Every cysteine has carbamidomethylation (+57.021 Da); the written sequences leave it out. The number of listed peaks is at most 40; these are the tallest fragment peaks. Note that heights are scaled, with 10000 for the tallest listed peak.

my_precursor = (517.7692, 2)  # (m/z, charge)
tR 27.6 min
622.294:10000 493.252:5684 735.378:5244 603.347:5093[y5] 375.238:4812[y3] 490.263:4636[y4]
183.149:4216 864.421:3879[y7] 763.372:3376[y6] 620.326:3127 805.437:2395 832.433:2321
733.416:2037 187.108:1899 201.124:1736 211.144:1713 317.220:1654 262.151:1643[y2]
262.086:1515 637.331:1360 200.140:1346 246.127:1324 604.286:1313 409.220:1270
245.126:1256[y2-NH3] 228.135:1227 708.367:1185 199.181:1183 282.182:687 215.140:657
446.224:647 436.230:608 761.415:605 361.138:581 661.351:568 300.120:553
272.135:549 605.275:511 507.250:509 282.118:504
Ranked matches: {"GITCIDLSR": 0.99}
Mods: only the fixed ones
Molecular formula: C42H75N13O15S
Calculated mass: 1033.5226 Da
Precursor error: +1.2 ppm
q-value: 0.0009
Measured neutral mass: 1033.524 Da

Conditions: Sample conditions: organism: Escherichia coli prey with Bdellovibrio bacteriovorus predator; strain: B. bacteriovorus HD100 Δbd0875 on E. coli S17-1; material: empty bdelloplasts enriched by Percoll gradient; genotype: predator deletion of bd0875 (MIDAS adhesin). Digest: trypsin. Recorded with HCD fragmentation (instrument: Q Exactive).